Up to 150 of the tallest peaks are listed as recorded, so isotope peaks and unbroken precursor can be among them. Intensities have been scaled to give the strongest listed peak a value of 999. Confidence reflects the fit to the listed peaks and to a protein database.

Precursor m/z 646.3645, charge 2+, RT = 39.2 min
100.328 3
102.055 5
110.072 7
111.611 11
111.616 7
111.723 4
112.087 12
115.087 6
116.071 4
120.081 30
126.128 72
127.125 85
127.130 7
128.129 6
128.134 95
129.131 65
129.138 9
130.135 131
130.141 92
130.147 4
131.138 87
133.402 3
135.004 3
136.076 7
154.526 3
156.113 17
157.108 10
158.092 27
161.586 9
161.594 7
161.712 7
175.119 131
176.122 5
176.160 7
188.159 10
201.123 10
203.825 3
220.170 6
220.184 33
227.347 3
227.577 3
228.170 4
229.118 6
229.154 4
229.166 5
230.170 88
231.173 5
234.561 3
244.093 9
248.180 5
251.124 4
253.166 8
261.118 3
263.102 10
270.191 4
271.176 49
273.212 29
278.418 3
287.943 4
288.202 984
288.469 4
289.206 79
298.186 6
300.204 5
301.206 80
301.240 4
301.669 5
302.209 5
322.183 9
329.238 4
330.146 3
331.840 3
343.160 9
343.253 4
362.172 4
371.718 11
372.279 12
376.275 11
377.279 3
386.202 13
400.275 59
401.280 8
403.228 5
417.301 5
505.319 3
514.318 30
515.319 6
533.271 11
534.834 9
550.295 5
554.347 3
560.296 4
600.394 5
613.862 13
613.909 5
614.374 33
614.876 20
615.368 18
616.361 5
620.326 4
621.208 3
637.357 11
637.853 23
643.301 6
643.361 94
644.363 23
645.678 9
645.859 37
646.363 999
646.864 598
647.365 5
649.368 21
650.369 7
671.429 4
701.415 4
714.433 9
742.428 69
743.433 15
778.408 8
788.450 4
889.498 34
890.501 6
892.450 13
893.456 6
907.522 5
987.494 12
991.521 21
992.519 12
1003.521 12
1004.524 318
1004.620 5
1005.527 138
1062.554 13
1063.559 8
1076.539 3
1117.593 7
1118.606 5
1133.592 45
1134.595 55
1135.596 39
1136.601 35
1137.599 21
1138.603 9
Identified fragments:
| m/z | ion |
|---|---|
| 175.119 | y1 |
| 288.202 | y2 |
| 403.228 | y3 |
| 550.295 | y4 |
| 649.368 | y5 |
| 778.408 | y6 |
| 892.450 | y7 |
| 991.521 | y8 |
| 301.206 | b1 |
| 400.275 | b2 |
| 514.318 | b3 |
| 643.361 | b4 |
| 742.428 | b5 |
| 889.498 | b6 |
| 1004.524 | b7 |
| 157.108 | y1-18 |
| 158.092 | y1-17 |
| 270.191 | y2-18 |
| 271.176 | y2-17 |
| 386.202 | y3-17 |
| 533.271 | y4-17 |
| 987.494 | b7-17 |
| 273.212 | a1 |
| 372.279 | a2 |
| 615.368 | a4 |
| 714.433 | a5 |
| 637.357 | precursor-18^2 |
| 637.853 | precursor-17^2 |
| 646.363 | precursor^2 |
| 201.123 | internal-EV-28 |
| 229.118 | internal-EV |
| 244.093 | internal-NE |
| 263.102 | internal-FD |
| 343.160 | internal-VNE |
| 362.172 | internal-VFD |
| 102.055 | imm. E |
| 112.087 | imm. R-17 |
| 120.081 | imm. F |
| 230.170 | whole tag |
| 126.128 | reporter ion |
| 127.125 | reporter ion |
| 127.130 | reporter ion |
| 128.129 | reporter ion |
| 128.134 | reporter ion |
| 129.131 | reporter ion |
| 129.138 | reporter ion |
| 130.135 | reporter ion |
| 130.141 | reporter ion |
| 130.147 | reporter ion |
| 131.138 | reporter ion |
| 176.122 | y1 iso1 |
| 231.173 | whole tag iso1 |
| 289.206 | y2 iso1 |
| 302.209 | b1 iso1 |
| 401.280 | b2 iso1 |
| 515.319 | b3 iso1 |
| 644.363 | b4 iso1 |
| 646.864 | precursor^2 iso1 |
| 647.365 | precursor^2 iso2 |
| 650.369 | y5 iso1 |
| 743.433 | b5 iso1 |
| 890.501 | b6 iso1 |
| 893.456 | y7 iso1 |
| 992.519 | y8 iso1 |
| 1005.527 | b7 iso1 |
Suggested sequence: [TMT6plex]-AVNEVFDLR
Reliability: very high
Modifications: a TMT 6/10/11-plex tag on the N-terminus
Calculated mass: 1290.7135 Da
Mass error: +0.7 ppm
Bonds covered: 8 of 8
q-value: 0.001
Source protein: S-adenosylmethionine synthase (metK, A0A6P1ZJX8)
Position in protein: 333-341
Organism: Oceanidesulfovibrio marinus
Measured neutral mass: 1290.714 Da

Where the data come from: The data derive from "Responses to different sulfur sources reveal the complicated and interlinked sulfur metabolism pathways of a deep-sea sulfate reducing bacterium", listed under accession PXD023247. The biological material was derived from Oceanidesulfovibrio marinus. Recorded for this sample: run type: fraction series; strain: CS1; material: cells. The protease here was trypsin. Spectra were recorded on Q Exactive Plus using HCD fragmentation.